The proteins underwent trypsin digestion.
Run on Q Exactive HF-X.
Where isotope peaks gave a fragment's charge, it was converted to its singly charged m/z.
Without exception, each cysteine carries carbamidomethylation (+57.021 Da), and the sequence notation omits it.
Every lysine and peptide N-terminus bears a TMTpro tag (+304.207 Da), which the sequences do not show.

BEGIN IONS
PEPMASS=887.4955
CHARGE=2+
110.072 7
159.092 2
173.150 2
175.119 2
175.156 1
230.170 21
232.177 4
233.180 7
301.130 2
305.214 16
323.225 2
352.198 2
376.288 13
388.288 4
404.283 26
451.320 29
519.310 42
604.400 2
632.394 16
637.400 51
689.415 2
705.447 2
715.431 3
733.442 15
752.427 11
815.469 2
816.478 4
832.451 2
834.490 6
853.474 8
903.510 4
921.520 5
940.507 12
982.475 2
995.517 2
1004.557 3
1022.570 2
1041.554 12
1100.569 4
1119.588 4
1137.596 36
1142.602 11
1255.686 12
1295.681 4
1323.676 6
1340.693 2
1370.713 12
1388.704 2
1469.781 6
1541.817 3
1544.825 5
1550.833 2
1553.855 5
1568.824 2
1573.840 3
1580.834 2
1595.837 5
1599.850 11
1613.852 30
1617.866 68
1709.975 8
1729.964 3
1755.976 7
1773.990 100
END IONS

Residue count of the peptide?
It has 10 residues.

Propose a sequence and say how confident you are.
VDLTTSTDWK
Probability: 99%

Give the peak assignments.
{"159.09": "immonium W", "305.21": "cleaved tag", "376.29": "a1+", "404.28": "b1+", "451.32": "y1+", "519.31": "b2+", "604.40": "a3+", "632.39": "b3+", "637.40": "y2+", "705.45": "a4+", "715.43": "b4-H2O+", "733.44": "b4+", "752.43": "y3+", "816.48": "b5-H2O+", "834.49": "b5+", "853.47": "y4+", "903.51": "b6-H2O+", "921.52": "b6+", "940.51": "y5+", "1004.56": "b7-H2O+", "1022.57": "b7+", "1041.55": "y6+", "1119.59": "b8-H2O+", "1137.60": "b8+", "1142.60": "y7+", "1255.69": "y8+", "1295.68": "a9+", "1323.68": "b9+", "1370.71": "y9+", "1773.99": "precursor+"}

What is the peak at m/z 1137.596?
The signal at m/z 1137.596 is annotated b8+: the first 8 residues (VDLTTSTD), charge 1+.

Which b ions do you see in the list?
b1, b2, b3, b4, b5, b6, b7, b8 and b9.